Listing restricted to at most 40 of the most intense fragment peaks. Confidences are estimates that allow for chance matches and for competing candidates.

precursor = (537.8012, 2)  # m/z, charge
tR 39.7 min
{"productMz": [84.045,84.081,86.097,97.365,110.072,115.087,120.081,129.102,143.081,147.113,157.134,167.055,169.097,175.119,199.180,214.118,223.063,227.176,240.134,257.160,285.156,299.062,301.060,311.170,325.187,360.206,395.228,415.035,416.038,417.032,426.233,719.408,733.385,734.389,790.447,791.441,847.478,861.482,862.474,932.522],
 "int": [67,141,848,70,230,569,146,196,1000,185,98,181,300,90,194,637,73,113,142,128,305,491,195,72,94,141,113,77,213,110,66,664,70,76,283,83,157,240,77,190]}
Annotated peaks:
147.113  y1
395.228  y3
719.408  y6
360.206  y6++
790.447  y7
861.482  y8
932.522  y9
143.081  b2
214.118  b3
285.156  b4
129.102  y1-H2O
115.087  a2
257.160  a4
169.097  internal AP
240.134  internal AAP
311.170  internal AAAP
325.187  internal PNL
426.233  internal PNLT
84.081  K-NH3 immonium
86.097  L/I immonium
120.081  F immonium
Sequence: AAAAAPNLTFK - confident, 99%
Mods: none
Mass error: +0.8 ppm
Matched intensity: 71%
Bonds covered: 6 of 10
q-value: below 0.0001
Protein's organism: Paracoccus denitrificans
Precursor neutral mass: 1073.588 Da

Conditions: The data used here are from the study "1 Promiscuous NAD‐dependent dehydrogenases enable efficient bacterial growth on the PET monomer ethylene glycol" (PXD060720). The sample was taken from Paracoccus denitrificans SD1. Sample conditions: material: cells. The digest was prepared with trypsin. Setup: Orbitrap Exploris 480, HCD.